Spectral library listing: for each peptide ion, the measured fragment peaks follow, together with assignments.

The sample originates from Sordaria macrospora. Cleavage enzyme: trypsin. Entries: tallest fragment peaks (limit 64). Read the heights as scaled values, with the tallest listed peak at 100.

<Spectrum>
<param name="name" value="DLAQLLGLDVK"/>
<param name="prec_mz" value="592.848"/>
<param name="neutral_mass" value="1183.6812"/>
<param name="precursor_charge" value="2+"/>
<ions>
<peak mass="84.045" rel="3" assignment="Imm-Q-NH3"/>
<peak mass="84.081" rel="2" assignment="Imm-K-NH3"/>
<peak mass="86.097" rel="16" assignment="Imm-L/I"/>
<peak mass="88.040" rel="3" assignment="a(1)"/>
<peak mass="89.071" rel="4"/>
<peak mass="101.071" rel="6" assignment="Imm-Q"/>
<peak mass="129.102" rel="6" assignment="y(1)-H2O"/>
<peak mass="130.086" rel="4" assignment="y(1)-NH3"/>
<peak mass="141.102" rel="2"/>
<peak mass="147.112" rel="11" assignment="y(1)"/>
<peak mass="156.102" rel="1"/>
<peak mass="183.076" rel="6"/>
<peak mass="183.113" rel="4"/>
<peak mass="187.107" rel="1"/>
<peak mass="199.181" rel="1"/>
<peak mass="200.103" rel="23" assignment="AQ internal"/>
<peak mass="201.123" rel="100" assignment="a(2)"/>
<peak mass="214.154" rel="1" assignment="QL-CO internal"/>
<peak mass="229.118" rel="63" assignment="b(2)"/>
<peak mass="239.097" rel="1"/>
<peak mass="242.150" rel="3" assignment="QL internal"/>
<peak mass="246.181" rel="27" assignment="y(2)"/>
<peak mass="255.132" rel="1"/>
<peak mass="282.144" rel="3" assignment="b(3)-H2O"/>
<peak mass="284.196" rel="3" assignment="LLG internal"/>
<peak mass="285.010" rel="1"/>
<peak mass="286.139" rel="10" assignment="GLD internal"/>
<peak mass="300.154" rel="17" assignment="b(3)"/>
<peak mass="301.837" rel="2"/>
<peak mass="313.186" rel="10" assignment="LAQ internal"/>
<peak mass="317.180" rel="5"/>
<peak mass="338.207" rel="2"/>
<peak mass="341.182" rel="2"/>
<peak mass="355.070" rel="7"/>
<peak mass="355.233" rel="1" assignment="QLL internal"/>
<peak mass="357.213" rel="3"/>
<peak mass="361.206" rel="14" assignment="y(3)"/>
<peak mass="385.207" rel="5" assignment="GLDV internal"/>
<peak mass="395.229" rel="3"/>
<peak mass="399.222" rel="7" assignment="LGLD internal"/>
<peak mass="428.213" rel="9" assignment="b(4)"/>
<peak mass="434.267" rel="5" assignment="y(8)-H2O^2"/>
<peak mass="455.336" rel="2"/>
<peak mass="470.293" rel="3"/>
<peak mass="474.289" rel="4" assignment="y(4)"/>
<peak mass="496.273" rel="4"/>
<peak mass="498.291" rel="5"/>
<peak mass="512.309" rel="6"/>
<peak mass="513.302" rel="1" assignment="y(5)-H2O"/>
<peak mass="531.312" rel="41" assignment="y(5)"/>
<peak mass="541.299" rel="7" assignment="b(5)"/>
<peak mass="622.353" rel="5"/>
<peak mass="623.338" rel="2"/>
<peak mass="626.375" rel="1"/>
<peak mass="644.397" rel="47" assignment="y(6)"/>
<peak mass="711.398" rel="3" assignment="b(7)"/>
<peak mass="757.480" rel="45" assignment="y(7)"/>
<peak mass="758.493" rel="1"/>
<peak mass="867.524" rel="4" assignment="y(8)-H2O"/>
<peak mass="868.513" rel="16" assignment="y(8)-NH3"/>
<peak mass="885.541" rel="12" assignment="y(8)"/>
<peak mass="921.536" rel="4"/>
<peak mass="956.576" rel="28" assignment="y(9)"/>
<peak mass="1079.618" rel="1"/>
</ions>
</Spectrum>
Est. probability: 99%

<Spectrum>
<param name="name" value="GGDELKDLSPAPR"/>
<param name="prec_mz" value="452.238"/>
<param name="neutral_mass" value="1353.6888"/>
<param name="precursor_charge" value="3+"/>
<ions>
<peak mass="102.055" rel="1" assignment="Imm-E"/>
<peak mass="115.050" rel="6" assignment="b(2)"/>
<peak mass="129.102" rel="12"/>
<peak mass="141.102" rel="5" assignment="PA-CO internal"/>
<peak mass="169.098" rel="5" assignment="PA internal"/>
<peak mass="175.119" rel="7" assignment="y(1)"/>
<peak mass="201.124" rel="4" assignment="LS internal"/>
<peak mass="212.140" rel="2"/>
<peak mass="217.082" rel="1" assignment="DE-CO internal"/>
<peak mass="220.634" rel="23" assignment="y(4)^2"/>
<peak mass="230.077" rel="6" assignment="b(3)"/>
<peak mass="242.187" rel="1" assignment="LK internal"/>
<peak mass="245.077" rel="4" assignment="DE internal"/>
<peak mass="255.146" rel="12" assignment="y(2)-NH3"/>
<peak mass="264.150" rel="1" assignment="y(5)^2"/>
<peak mass="272.172" rel="19" assignment="y(2)"/>
<peak mass="298.138" rel="1"/>
<peak mass="301.783" rel="1"/>
<peak mass="315.178" rel="3"/>
<peak mass="343.208" rel="13" assignment="y(3)"/>
<peak mass="357.213" rel="2" assignment="LKD internal"/>
<peak mass="358.161" rel="1" assignment="DEL internal"/>
<peak mass="359.121" rel="4" assignment="b(4)"/>
<peak mass="400.710" rel="8"/>
<peak mass="423.234" rel="2" assignment="y(4)-NH3"/>
<peak mass="427.183" rel="3"/>
<peak mass="440.262" rel="100" assignment="y(4)"/>
<peak mass="442.251" rel="1" assignment="y(8)^2"/>
<peak mass="444.250" rel="1"/>
<peak mass="468.248" rel="3"/>
<peak mass="472.199" rel="1" assignment="b(5)"/>
<peak mass="527.293" rel="11" assignment="y(5)"/>
<peak mass="554.308" rel="1" assignment="y(10)-H2O^2"/>
<peak mass="557.328" rel="1"/>
<peak mass="601.284" rel="2"/>
<peak mass="620.829" rel="1" assignment="y(11)^2"/>
<peak mass="640.375" rel="2" assignment="y(6)"/>
<peak mass="668.365" rel="2"/>
<peak mass="697.315" rel="4" assignment="b(7)-H2O"/>
<peak mass="715.326" rel="18" assignment="b(7)"/>
<peak mass="716.339" rel="1"/>
<peak mass="755.413" rel="8"/>
<peak mass="757.336" rel="1"/>
<peak mass="800.413" rel="2" assignment="a(8)"/>
<peak mass="802.353" rel="4"/>
<peak mass="810.390" rel="1"/>
<peak mass="828.412" rel="12" assignment="b(8)"/>
<peak mass="897.425" rel="1" assignment="b(9)-H2O"/>
<peak mass="915.441" rel="3" assignment="b(9)"/>
<peak mass="1269.444" rel="1"/>
</ions>
</Spectrum>
Est. probability: 99%

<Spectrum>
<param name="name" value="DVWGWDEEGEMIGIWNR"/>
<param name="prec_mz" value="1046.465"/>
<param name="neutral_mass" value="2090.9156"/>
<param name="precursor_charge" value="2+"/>
<ions>
<peak mass="159.092" rel="100" assignment="Imm-W"/>
<peak mass="175.119" rel="11" assignment="y(1)"/>
<peak mass="187.087" rel="5"/>
<peak mass="187.108" rel="13" assignment="a(2)"/>
<peak mass="215.103" rel="9" assignment="b(2)"/>
<peak mass="244.108" rel="15" assignment="WG internal"/>
<peak mass="245.078" rel="2" assignment="DE internal"/>
<peak mass="261.135" rel="2"/>
<peak mass="272.135" rel="4" assignment="y(2)-NH3"/>
<peak mass="289.162" rel="15" assignment="y(2)"/>
<peak mass="302.112" rel="2" assignment="WD internal"/>
<peak mass="356.158" rel="7"/>
<peak mass="359.134" rel="8" assignment="GWD internal"/>
<peak mass="371.174" rel="2"/>
<peak mass="374.119" rel="2" assignment="DEE internal"/>
<peak mass="401.182" rel="10" assignment="b(3)"/>
<peak mass="402.191" rel="3"/>
<peak mass="430.194" rel="5"/>
<peak mass="441.185" rel="2"/>
<peak mass="458.205" rel="49" assignment="b(4)"/>
<peak mass="475.242" rel="66" assignment="y(3)"/>
<peak mass="500.198" rel="3"/>
<peak mass="528.193" rel="4"/>
<peak mass="542.233" rel="3"/>
<peak mass="545.214" rel="17" assignment="WGWD internal"/>
<peak mass="560.198" rel="2" assignment="WDEE internal"/>
<peak mass="588.326" rel="9" assignment="y(4)"/>
<peak mass="616.288" rel="5" assignment="a(5)"/>
<peak mass="628.323" rel="2" assignment="y(5)-NH3"/>
<peak mass="644.284" rel="7" assignment="b(5)"/>
<peak mass="645.349" rel="88" assignment="y(5)"/>
<peak mass="656.242" rel="2"/>
<peak mass="674.252" rel="3"/>
<peak mass="758.297" rel="3"/>
<peak mass="758.430" rel="28" assignment="y(6)"/>
<peak mass="785.280" rel="2"/>
<peak mass="803.289" rel="2"/>
<peak mass="804.294" rel="4"/>
<peak mass="843.321" rel="2"/>
<peak mass="871.340" rel="2"/>
<peak mass="889.479" rel="37" assignment="y(7)"/>
<peak mass="939.926" rel="2"/>
<peak mass="989.372" rel="2"/>
<peak mass="1000.377" rel="2"/>
<peak mass="1018.530" rel="7"/>
<peak mass="1019.512" rel="5"/>
<peak mass="1058.508" rel="3" assignment="y(9)-NH3"/>
<peak mass="1075.539" rel="71" assignment="y(9)"/>
<peak mass="1187.555" rel="5" assignment="y(10)-NH3"/>
<peak mass="1204.585" rel="19" assignment="y(10)"/>
<peak mass="1205.578" rel="26" assignment="y(10) 13C"/>
<peak mass="1315.616" rel="7" assignment="y(11)-H2O"/>
<peak mass="1333.621" rel="34" assignment="y(11)"/>
<peak mass="1335.580" rel="2"/>
<peak mass="1430.616" rel="4"/>
<peak mass="1431.619" rel="4" assignment="y(12)-NH3"/>
<peak mass="1448.650" rel="74" assignment="y(12)"/>
<peak mass="1634.697" rel="6"/>
<peak mass="1635.726" rel="22"/>
<peak mass="1636.751" rel="2"/>
<peak mass="1674.708" rel="3" assignment="y(14)-NH3"/>
<peak mass="1691.756" rel="34" assignment="y(14)"/>
<peak mass="1692.759" rel="43" assignment="y(14) 13C"/>
<peak mass="1877.822" rel="4" assignment="y(15)"/>
</ions>
</Spectrum>
Est. probability: 99%

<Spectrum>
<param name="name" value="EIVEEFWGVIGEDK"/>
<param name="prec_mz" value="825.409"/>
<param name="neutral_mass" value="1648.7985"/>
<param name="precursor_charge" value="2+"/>
<ions>
<peak mass="120.079" rel="4" assignment="Imm-F"/>
<peak mass="129.066" rel="5"/>
<peak mass="129.103" rel="9" assignment="y(1)-H2O"/>
<peak mass="147.113" rel="6" assignment="y(1)"/>
<peak mass="159.091" rel="25" assignment="Imm-W"/>
<peak mass="197.128" rel="14"/>
<peak mass="201.123" rel="11" assignment="VE-CO internal"/>
<peak mass="213.160" rel="3" assignment="IV internal"/>
<peak mass="215.138" rel="95" assignment="a(2)"/>
<peak mass="225.123" rel="11" assignment="b(2)-H2O"/>
<peak mass="229.118" rel="37" assignment="VE internal"/>
<peak mass="241.081" rel="4" assignment="EE-H2O internal"/>
<peak mass="243.134" rel="58" assignment="b(2)"/>
<peak mass="259.092" rel="19" assignment="EE internal"/>
<peak mass="259.123" rel="7"/>
<peak mass="262.140" rel="22" assignment="y(2)"/>
<peak mass="296.197" rel="7"/>
<peak mass="301.781" rel="3"/>
<peak mass="324.191" rel="24" assignment="b(3)-H2O"/>
<peak mass="342.202" rel="13" assignment="b(3)"/>
<peak mass="343.173" rel="3" assignment="WGV internal"/>
<peak mass="358.160" rel="27" assignment="VEE internal"/>
<peak mass="373.170" rel="6" assignment="y(3)-H2O"/>
<peak mass="391.180" rel="9" assignment="y(3)"/>
<peak mass="406.161" rel="9" assignment="EEF internal"/>
<peak mass="415.182" rel="5" assignment="IGED internal"/>
<peak mass="448.203" rel="63" assignment="y(4)"/>
<peak mass="453.235" rel="10" assignment="b(4)-H2O"/>
<peak mass="456.253" rel="3"/>
<peak mass="471.243" rel="7" assignment="b(4)"/>
<peak mass="490.242" rel="4" assignment="FWGV internal"/>
<peak mass="499.239" rel="3"/>
<peak mass="505.228" rel="2" assignment="VEEF internal"/>
<peak mass="520.216" rel="3" assignment="EFWG internal"/>
<peak mass="527.287" rel="2"/>
<peak mass="543.274" rel="3" assignment="y(5)-H2O"/>
<peak mass="561.287" rel="65" assignment="y(5)"/>
<peak mass="574.322" rel="7"/>
<peak mass="582.275" rel="6" assignment="b(5)-H2O"/>
<peak mass="600.286" rel="10" assignment="b(5)"/>
<peak mass="619.286" rel="3"/>
<peak mass="631.249" rel="3"/>
<peak mass="645.355" rel="4"/>
<peak mass="660.357" rel="14" assignment="y(6)"/>
<peak mass="704.369" rel="2"/>
<peak mass="717.377" rel="100" assignment="y(7)"/>
<peak mass="748.328" rel="4"/>
<peak mass="805.385" rel="20"/>
<peak mass="847.393" rel="3"/>
<peak mass="849.086" rel="2"/>
<peak mass="861.396" rel="3"/>
<peak mass="903.458" rel="80" assignment="y(8)"/>
<peak mass="904.444" rel="5"/>
<peak mass="918.475" rel="16"/>
<peak mass="919.466" rel="10"/>
<peak mass="990.450" rel="4" assignment="b(8)"/>
<peak mass="1031.554" rel="7"/>
<peak mass="1032.521" rel="3" assignment="y(9)-H2O"/>
<peak mass="1050.525" rel="63" assignment="y(9)"/>
<peak mass="1161.552" rel="10" assignment="y(10)-H2O"/>
<peak mass="1179.572" rel="51" assignment="y(10)"/>
<peak mass="1290.624" rel="13"/>
<peak mass="1308.608" rel="60" assignment="y(11)"/>
<peak mass="1407.677" rel="43" assignment="y(12)"/>
</ions>
</Spectrum>
Est. probability: 99%

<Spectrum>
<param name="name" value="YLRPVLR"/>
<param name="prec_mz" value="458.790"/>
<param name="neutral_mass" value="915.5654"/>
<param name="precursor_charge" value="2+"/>
<ions>
<peak mass="70.064" rel="28" assignment="Imm-P"/>
<peak mass="79.361" rel="2"/>
<peak mass="86.097" rel="27" assignment="Imm-L/I"/>
<peak mass="91.399" rel="2"/>
<peak mass="102.293" rel="2"/>
<peak mass="110.071" rel="2"/>
<peak mass="112.087" rel="16" assignment="Imm-R-NH3"/>
<peak mass="113.071" rel="3"/>
<peak mass="115.087" rel="8"/>
<peak mass="116.071" rel="6"/>
<peak mass="126.417" rel="2"/>
<peak mass="126.436" rel="2"/>
<peak mass="126.460" rel="2"/>
<peak mass="129.102" rel="4"/>
<peak mass="136.075" rel="75" assignment="Imm-Y"/>
<peak mass="147.112" rel="3"/>
<peak mass="156.113" rel="2"/>
<peak mass="158.092" rel="13" assignment="y(1)-NH3"/>
<peak mass="175.119" rel="96" assignment="y(1)"/>
<peak mass="196.886" rel="3"/>
<peak mass="196.909" rel="6"/>
<peak mass="197.128" rel="2" assignment="PV internal"/>
<peak mass="233.129" rel="2"/>
<peak mass="249.160" rel="60" assignment="a(2)"/>
<peak mass="253.165" rel="7"/>
<peak mass="271.177" rel="10" assignment="y(2)-NH3"/>
<peak mass="277.155" rel="18" assignment="b(2)"/>
<peak mass="288.203" rel="2" assignment="y(2)"/>
<peak mass="291.192" rel="3"/>
<peak mass="301.194" rel="7"/>
<peak mass="312.202" rel="9" assignment="y(5)-NH3^2"/>
<peak mass="313.057" rel="2"/>
<peak mass="315.191" rel="3" assignment="b(5)^2"/>
<peak mass="320.715" rel="3" assignment="y(5)^2"/>
<peak mass="377.257" rel="9" assignment="y(6)^2"/>
<peak mass="405.260" rel="4" assignment="a(3)"/>
<peak mass="416.228" rel="5" assignment="b(3)-NH3"/>
<peak mass="433.256" rel="28" assignment="b(3)"/>
<peak mass="437.777" rel="5"/>
<peak mass="441.270" rel="11"/>
<peak mass="450.277" rel="32" assignment="parent-NH3^2"/>
<peak mass="467.296" rel="10" assignment="y(4)-NH3"/>
<peak mass="483.493" rel="3"/>
<peak mass="484.325" rel="100" assignment="y(4)"/>
<peak mass="601.376" rel="9"/>
<peak mass="623.398" rel="54" assignment="y(5)-NH3"/>
<peak mass="629.374" rel="27" assignment="b(5)"/>
<peak mass="661.334" rel="3"/>
<peak mass="714.466" rel="36" assignment="a(6)"/>
<peak mass="736.484" rel="25" assignment="y(6)-NH3"/>
<peak mass="742.460" rel="54" assignment="b(6)"/>
<peak mass="759.477" rel="4"/>
<peak mass="760.466" rel="6"/>
</ions>
</Spectrum>
Est. probability: 95%

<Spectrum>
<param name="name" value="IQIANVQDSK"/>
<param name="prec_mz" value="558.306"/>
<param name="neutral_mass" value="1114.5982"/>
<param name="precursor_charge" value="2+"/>
<ions>
<peak mass="84.081" rel="1" assignment="Imm-K-NH3"/>
<peak mass="86.097" rel="100" assignment="Imm-L/I"/>
<peak mass="101.071" rel="1" assignment="Imm-Q"/>
<peak mass="126.463" rel="1"/>
<peak mass="129.102" rel="2" assignment="y(1)-H2O"/>
<peak mass="131.118" rel="29"/>
<peak mass="147.113" rel="1" assignment="y(1)"/>
<peak mass="186.087" rel="3" assignment="AN internal"/>
<peak mass="196.144" rel="1"/>
<peak mass="196.426" rel="4"/>
<peak mass="197.129" rel="3"/>
<peak mass="208.097" rel="6"/>
<peak mass="214.155" rel="9" assignment="a(2)"/>
<peak mass="216.135" rel="1" assignment="y(2)-H2O"/>
<peak mass="225.123" rel="20" assignment="b(2)-NH3"/>
<peak mass="234.145" rel="12" assignment="y(2)"/>
<peak mass="242.149" rel="69" assignment="b(2)"/>
<peak mass="285.156" rel="3" assignment="ANV internal"/>
<peak mass="299.173" rel="6" assignment="IAN internal"/>
<peak mass="301.838" rel="1"/>
<peak mass="313.187" rel="1" assignment="QIA internal"/>
<peak mass="343.160" rel="3" assignment="VQD internal"/>
<peak mass="349.171" rel="10" assignment="y(3)"/>
<peak mass="355.234" rel="6" assignment="b(3)"/>
<peak mass="370.244" rel="3"/>
<peak mass="371.239" rel="2"/>
<peak mass="398.240" rel="4" assignment="IANV internal"/>
<peak mass="410.202" rel="1"/>
<peak mass="413.214" rel="1" assignment="ANVQ internal"/>
<peak mass="459.219" rel="5" assignment="y(4)-H2O"/>
<peak mass="460.200" rel="5" assignment="y(4)-NH3"/>
<peak mass="467.398" rel="1"/>
<peak mass="477.229" rel="11" assignment="y(4)"/>
<peak mass="481.279" rel="1"/>
<peak mass="492.756" rel="8" assignment="y(9)-H2O^2"/>
<peak mass="509.272" rel="4"/>
<peak mass="526.305" rel="1"/>
<peak mass="528.240" rel="1"/>
<peak mass="576.300" rel="11" assignment="y(5)"/>
<peak mass="624.294" rel="2"/>
<peak mass="641.322" rel="3"/>
<peak mass="663.752" rel="1"/>
<peak mass="673.316" rel="2" assignment="y(6)-NH3"/>
<peak mass="690.343" rel="13" assignment="y(6)"/>
<peak mass="744.343" rel="3" assignment="y(7)-NH3"/>
<peak mass="751.370" rel="2"/>
<peak mass="761.379" rel="45" assignment="y(7)"/>
<peak mass="856.444" rel="1" assignment="y(8)-H2O"/>
<peak mass="857.435" rel="1" assignment="y(8)-NH3"/>
<peak mass="874.462" rel="70" assignment="y(8)"/>
<peak mass="985.486" rel="8" assignment="y(9)-NH3"/>
<peak mass="994.815" rel="1"/>
<peak mass="1002.515" rel="2" assignment="y(9)"/>
</ions>
</Spectrum>
Est. probability: 99%